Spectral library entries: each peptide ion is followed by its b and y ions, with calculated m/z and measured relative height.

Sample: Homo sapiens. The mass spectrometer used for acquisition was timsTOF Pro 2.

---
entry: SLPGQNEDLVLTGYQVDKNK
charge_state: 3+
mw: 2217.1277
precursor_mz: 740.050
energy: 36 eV
peak_mz: [1492.801, 1264.690, 1166.605, 1165.621, 1053.521, 1052.537, 1009.513, 960.987, 951.489, 932.476, 894.468, 868.447, 746.904, 731.405, 726.342, 689.390, 632.848, 603.346, 583.314, 526.772, 504.278, 476.248, 447.738, 389.251, 261.156]
i: [15.4, 9.6, 27.3, 20.6, 8.7, 27.7, 100.0, 24.4, 25.1, 45.3, 17.7, 47.6, 8.0, 27.0, 12.2, 26.7, 53.7, 46.6, 27.0, 40.2, 30.2, 26.4, 30.2, 27.3, 24.8]
assignment: ["y13", "y11", "b11", "y10", "b10", "y9", "y18++", "y17++", "y8", "y16++", "y7", "y15++", "y13++", "y6", "b7", "y12++", "y11++", "y5", "y10++", "y9++", "y4", "y8++", "y7++", "y3", "y2"]

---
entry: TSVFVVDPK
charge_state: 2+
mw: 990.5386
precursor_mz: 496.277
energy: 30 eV
peak_mz: [890.498, 803.466, 704.398, 557.329, 458.261, 288.155]
i: [21.3, 49.5, 100.0, 71.3, 100.0, 43.6]
assignment: ["y8", "y7", "y6", "y5", "y4", "b3"]

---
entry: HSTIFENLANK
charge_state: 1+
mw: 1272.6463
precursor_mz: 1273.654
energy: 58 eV
peak_mz: [1136.595, 1127.548, 1049.563, 1013.505, 948.515, 942.468, 835.431, 829.384, 715.341, 688.362, 559.320]
i: [97.1, 81.4, 31.4, 45.7, 41.4, 82.9, 78.6, 40.0, 57.1, 100.0, 50.0]
assignment: ["y10", "b10", "y9", "b9", "y8", "b8", "y7", "b7", "b6", "y6", "y5"]

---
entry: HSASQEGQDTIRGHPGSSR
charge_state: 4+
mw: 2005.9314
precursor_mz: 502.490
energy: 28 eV
peak_mz: [940.375, 891.927, 829.885, 812.893, 752.848, 748.864, 697.338, 697.290, 684.342, 684.319, 655.832, 640.316, 640.269, 591.802, 534.289, 511.226, 503.257, 483.765, 406.204, 383.167, 296.135]
i: [32.3, 42.7, 41.9, 88.2, 29.4, 64.0, 46.3, 34.6, 85.3, 50.7, 45.6, 59.6, 25.0, 69.1, 75.0, 71.3, 100.0, 70.6, 43.4, 16.2, 33.1]
assignment: ["b9", "y17++", "b16++", "y15++", "b14++", "y14++", "y7", "b7", "y13++", "b13++", "y12++", "y6", "b6", "y11++", "y10++", "b5", "y5", "y9++", "y4", "b4", "b3"]

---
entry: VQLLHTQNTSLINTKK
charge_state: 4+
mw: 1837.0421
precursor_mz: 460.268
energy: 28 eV
peak_mz: [1247.695, 1035.558, 1018.589, 934.510, 820.468, 803.499, 716.466, 692.881, 603.382, 518.283, 490.298, 454.302, 341.218]
i: [31.2, 38.5, 22.9, 26.1, 25.7, 50.9, 45.4, 100.0, 71.1, 28.4, 21.6, 36.7, 62.8]
assignment: ["y11", "b9", "y9", "b8", "b7", "y7", "y6", "y12++", "y5", "b9++", "y4", "b4", "b3"]

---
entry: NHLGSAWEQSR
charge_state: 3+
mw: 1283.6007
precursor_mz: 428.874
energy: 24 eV
peak_mz: [895.406, 863.401, 776.369, 766.363, 705.331, 585.786, 580.284, 519.252, 517.257, 509.247, 422.215, 390.210, 383.685, 365.193, 353.169, 262.151, 252.109]
i: [25.8, 64.3, 29.2, 15.9, 65.6, 6.0, 83.4, 100.0, 27.1, 50.3, 31.8, 76.2, 58.3, 82.8, 45.7, 80.1, 23.2]
assignment: ["b8", "y7", "y6", "b7", "y5", "y10++", "b6", "y4", "y9++", "b5", "b4", "y3", "b7++", "b3", "y5++", "y2", "b2"]

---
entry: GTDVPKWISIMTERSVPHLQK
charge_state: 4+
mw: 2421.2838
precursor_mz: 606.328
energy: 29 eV
peak_mz: [1525.816, 1097.599, 1025.567, 984.515, 912.993, 900.969, 897.483, 819.953, 784.399, 763.411, 719.895, 663.353, 622.367, 388.255, 373.172, 274.103]
i: [39.2, 11.3, 40.2, 33.0, 59.8, 60.8, 26.8, 100.0, 10.3, 44.3, 49.5, 97.9, 66.0, 59.8, 70.1, 55.7]
assignment: ["y13", "b10", "y17++", "b9", "y15++", "b16++", "b8", "y14++", "b7", "y13++", "y12++", "y11++", "y5", "y3", "b4", "b3"]

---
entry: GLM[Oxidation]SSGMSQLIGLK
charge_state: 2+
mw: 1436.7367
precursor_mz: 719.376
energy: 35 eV
peak_mz: [1267.638, 1121.533, 1120.603, 1033.571, 1008.449, 946.539, 889.518, 758.477, 680.274, 671.445, 543.386, 430.302, 405.180, 318.148, 317.218]
i: [39.1, 20.3, 25.6, 28.6, 43.6, 76.7, 35.3, 17.3, 24.8, 80.5, 9.0, 25.6, 51.9, 38.4, 100.0]
assignment: ["y12", "b11", "y11", "y10", "b10", "y9", "y8", "y7", "b7", "y6", "y5", "y4", "b4", "b3", "y3"]

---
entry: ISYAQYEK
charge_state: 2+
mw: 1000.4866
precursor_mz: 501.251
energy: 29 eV
peak_mz: [888.410, 855.388, 801.378, 638.314, 567.277, 563.282, 439.219]
i: [100.0, 13.1, 66.4, 40.8, 12.0, 13.6, 22.8]
assignment: ["y7", "b7", "y6", "y5", "y4", "b5", "y3"]

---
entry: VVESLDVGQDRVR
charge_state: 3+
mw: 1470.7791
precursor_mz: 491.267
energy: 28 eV
peak_mz: [927.478, 829.464, 730.395, 686.863, 673.374, 637.328, 572.807, 545.315, 529.291, 528.303, 472.749, 430.288, 415.236, 365.701, 328.187]
i: [23.9, 9.9, 26.3, 65.2, 20.7, 100.0, 51.2, 10.8, 44.1, 11.7, 62.0, 40.4, 42.3, 70.9, 20.7]
assignment: ["b9", "y7", "y6", "y12++", "y5", "y11++", "y10++", "y4", "y9++", "b5", "y8++", "y3", "y7++", "y6++", "b3"]

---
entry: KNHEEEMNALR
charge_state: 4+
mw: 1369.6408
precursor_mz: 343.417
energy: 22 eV
peak_mz: [898.372, 767.332, 638.289, 509.247, 506.711, 473.283, 384.170, 380.204, 359.240, 319.648, 288.203]
i: [21.4, 19.6, 72.3, 48.2, 89.3, 77.7, 64.3, 93.8, 81.2, 100.0, 41.1]
assignment: ["b7", "b6", "b5", "b4", "b8++", "y4", "b6++", "b3", "y3", "b5++", "y2"]